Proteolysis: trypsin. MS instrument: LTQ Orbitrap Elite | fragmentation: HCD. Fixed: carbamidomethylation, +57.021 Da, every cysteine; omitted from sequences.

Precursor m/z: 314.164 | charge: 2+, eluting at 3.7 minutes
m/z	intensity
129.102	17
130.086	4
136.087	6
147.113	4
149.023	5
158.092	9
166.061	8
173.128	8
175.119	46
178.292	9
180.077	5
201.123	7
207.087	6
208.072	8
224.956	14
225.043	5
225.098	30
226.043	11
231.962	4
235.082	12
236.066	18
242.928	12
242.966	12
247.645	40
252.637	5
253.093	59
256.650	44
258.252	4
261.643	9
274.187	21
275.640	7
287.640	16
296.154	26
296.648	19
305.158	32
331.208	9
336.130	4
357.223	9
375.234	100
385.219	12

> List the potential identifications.
[Gln->pyro-Glu]-QAGGGVR, 95%

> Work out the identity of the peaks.
158.092 y1-NH3
175.119 y1
274.187 y2
305.158 parent-H2O²⁺
331.208 y3
336.130 b5-H2O

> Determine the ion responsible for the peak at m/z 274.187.
The peak at m/z 274.187 is y2: the last 2 residues (VR), charge 1+.

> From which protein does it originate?
Solute carrier family 12 member 2 (Slc12a2, P55012), residues 48 to 54.